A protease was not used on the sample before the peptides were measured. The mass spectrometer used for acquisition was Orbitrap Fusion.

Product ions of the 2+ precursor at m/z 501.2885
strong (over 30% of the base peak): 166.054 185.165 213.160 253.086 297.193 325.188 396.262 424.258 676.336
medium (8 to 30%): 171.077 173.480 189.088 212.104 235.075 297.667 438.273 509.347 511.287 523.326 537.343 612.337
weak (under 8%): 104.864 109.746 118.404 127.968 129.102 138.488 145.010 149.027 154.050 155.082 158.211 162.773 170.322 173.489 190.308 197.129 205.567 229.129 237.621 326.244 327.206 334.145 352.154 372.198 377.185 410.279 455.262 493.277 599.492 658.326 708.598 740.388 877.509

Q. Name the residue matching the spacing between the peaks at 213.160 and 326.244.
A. A difference of 113.084 is observed; it matches leucine or isoleucine (L/I), residue mass 113.084.

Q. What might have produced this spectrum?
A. VILPGGLVSM(+15.99)
Confidence: high

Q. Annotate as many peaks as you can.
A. 155.082 [internal-PG], 166.054 [y1], 185.165 [a2], 189.088 [y2-CH4SO], 212.104 [internal-PGG], 213.160 [b2], 235.075 [y2-H2O], 253.086 [y2], 325.188 [internal-LPGG], 326.244 [b3], 327.206 [internal-GGLV], 334.145 [y3-H2O], 352.154 [y3], 424.258 [internal-PGGLV], 509.347 [a6], 511.287 [internal-PGGLVS], 537.343 [b6], 612.337 [y7-CH4SO], 658.326 [y7-H2O], 676.336 [y7]

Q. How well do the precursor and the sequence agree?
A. Theory gives m/z 501.2886; the error is then -0.3 ppm.

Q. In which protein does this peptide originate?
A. Transcription factor 20 (TCF20, Q9UGU0), residues 908 to 917.

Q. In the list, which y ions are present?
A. y1, y2, y3 and y7.